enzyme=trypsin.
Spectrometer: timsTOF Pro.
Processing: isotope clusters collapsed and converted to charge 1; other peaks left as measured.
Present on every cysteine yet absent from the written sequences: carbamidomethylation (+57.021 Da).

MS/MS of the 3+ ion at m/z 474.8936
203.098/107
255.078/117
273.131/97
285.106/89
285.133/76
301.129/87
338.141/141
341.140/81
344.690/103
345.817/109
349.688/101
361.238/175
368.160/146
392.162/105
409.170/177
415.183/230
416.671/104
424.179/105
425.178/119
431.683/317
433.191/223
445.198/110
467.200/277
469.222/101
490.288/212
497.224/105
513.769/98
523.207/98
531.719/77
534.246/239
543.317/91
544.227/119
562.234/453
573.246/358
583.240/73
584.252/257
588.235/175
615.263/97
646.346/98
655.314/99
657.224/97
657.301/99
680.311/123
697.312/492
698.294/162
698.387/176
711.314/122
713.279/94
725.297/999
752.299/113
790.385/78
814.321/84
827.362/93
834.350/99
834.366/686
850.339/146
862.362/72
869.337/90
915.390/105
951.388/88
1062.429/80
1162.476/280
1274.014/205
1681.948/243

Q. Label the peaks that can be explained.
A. 361.238 is y3; 490.288 is y4; 698.387 is y6; 433.191 is b4; 562.234 is b5; 725.297 is b6; 862.362 is b7; 431.683 is b7 2+; 467.200 is b8 2+; 1062.429 is b9; 531.719 is b9 2+; 543.317 is y5-H2O; 415.183 is b4-H2O; 544.227 is b5-H2O; 915.390 is b8-H2O; 573.246 is b10-H2O 2+; 834.366 is a7; 469.222 is parent-NH3 3+; 425.178 is internal GTHE

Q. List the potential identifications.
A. {"HGTHEYHAETIK": 0.99}

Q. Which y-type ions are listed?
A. y3, y4 and y6.